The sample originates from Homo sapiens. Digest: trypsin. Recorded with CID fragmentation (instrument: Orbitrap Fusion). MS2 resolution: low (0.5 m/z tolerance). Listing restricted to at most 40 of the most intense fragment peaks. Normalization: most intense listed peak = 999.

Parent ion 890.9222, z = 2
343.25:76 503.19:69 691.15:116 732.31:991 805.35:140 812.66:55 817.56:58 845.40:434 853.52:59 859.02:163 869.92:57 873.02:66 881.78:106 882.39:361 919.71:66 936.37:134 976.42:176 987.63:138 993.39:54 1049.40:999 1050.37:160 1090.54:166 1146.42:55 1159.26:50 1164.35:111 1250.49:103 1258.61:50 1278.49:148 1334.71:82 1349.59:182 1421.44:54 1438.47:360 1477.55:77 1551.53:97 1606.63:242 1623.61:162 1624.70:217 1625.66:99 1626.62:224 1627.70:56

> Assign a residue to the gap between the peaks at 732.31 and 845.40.
Peak-to-peak difference 113.09; matches leucine or isoleucine (L/I), residue mass 113.08.

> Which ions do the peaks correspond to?
b1: 343.25
b2: 503.19
y5: 691.15
b4: 732.31
y6: 805.35
a5: 817.56
b5: 845.40
p-18^2+: 881.78
y7: 936.37
b6: 976.42
y8: 1049.40
y8 13C: 1050.37
b7: 1090.54
y9-18: 1146.42
y9: 1164.35
b8: 1250.49
y10: 1278.49
b9: 1349.59
y11-17: 1421.44
y11: 1438.47
b10: 1477.55
b11: 1606.63

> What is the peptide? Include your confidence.
(tmt)-LC(cam)NDLMNC(cam)VQER
P(correct): 99%

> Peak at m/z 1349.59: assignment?
Identity of m/z 1349.59: b9 - the first 9 residues (LCNDLMNCV), charge 1+.

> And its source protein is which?
Protein kinase C and casein kinase substrate in neurons protein 1 (PACSIN1, Q9BY11), residues 38 to 49.